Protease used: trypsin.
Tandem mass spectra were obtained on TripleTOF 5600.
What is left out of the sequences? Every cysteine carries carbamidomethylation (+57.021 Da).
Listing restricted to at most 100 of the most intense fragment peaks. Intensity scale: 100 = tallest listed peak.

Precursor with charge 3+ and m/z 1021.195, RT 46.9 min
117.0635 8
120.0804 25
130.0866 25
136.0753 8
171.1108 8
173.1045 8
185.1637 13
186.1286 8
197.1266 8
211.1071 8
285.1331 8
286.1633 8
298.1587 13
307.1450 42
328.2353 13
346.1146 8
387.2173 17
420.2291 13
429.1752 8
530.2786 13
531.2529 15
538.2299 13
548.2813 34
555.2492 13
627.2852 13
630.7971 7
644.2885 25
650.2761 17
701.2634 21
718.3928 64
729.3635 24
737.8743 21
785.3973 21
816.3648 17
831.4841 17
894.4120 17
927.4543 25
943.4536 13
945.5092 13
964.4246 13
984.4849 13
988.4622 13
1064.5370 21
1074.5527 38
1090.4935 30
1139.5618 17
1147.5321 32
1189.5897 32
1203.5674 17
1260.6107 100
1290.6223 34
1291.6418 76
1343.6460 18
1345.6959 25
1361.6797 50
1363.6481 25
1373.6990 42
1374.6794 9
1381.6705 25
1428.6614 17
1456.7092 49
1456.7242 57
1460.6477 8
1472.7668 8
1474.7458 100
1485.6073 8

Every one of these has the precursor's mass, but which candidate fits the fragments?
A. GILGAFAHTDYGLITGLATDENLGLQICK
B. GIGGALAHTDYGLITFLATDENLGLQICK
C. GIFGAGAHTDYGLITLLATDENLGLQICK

C fits best.

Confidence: 99%
What each peak is:
- 307.1450: y2
- 420.2291: y3
- 548.2813: y4
- 718.3928: y6
- 831.4841: y7
- 945.5092: y8
- 1074.5527: y9
- 1189.5897: y10
- 1290.6223: y11
- 1361.6797: y12
- 171.1108: b2
- 1090.4935: b11
- 1147.5321: b12
- 1260.6107: b13
- 630.7971: b13++
- 1373.6990: b14
- 1474.7458: b15
- 737.8743: b15++
- 130.0866: y1-NH3
- 530.2786: y4-H2O
- 531.2529: y4-NH3
- 1343.6460: y12-H2O
- 729.3635: y13-NH3++
- 1456.7242: b15-H2O
- 785.3973: b16-H2O++
- 1345.6959: a14
- 120.0804: imm. F
- 136.0753: imm. Y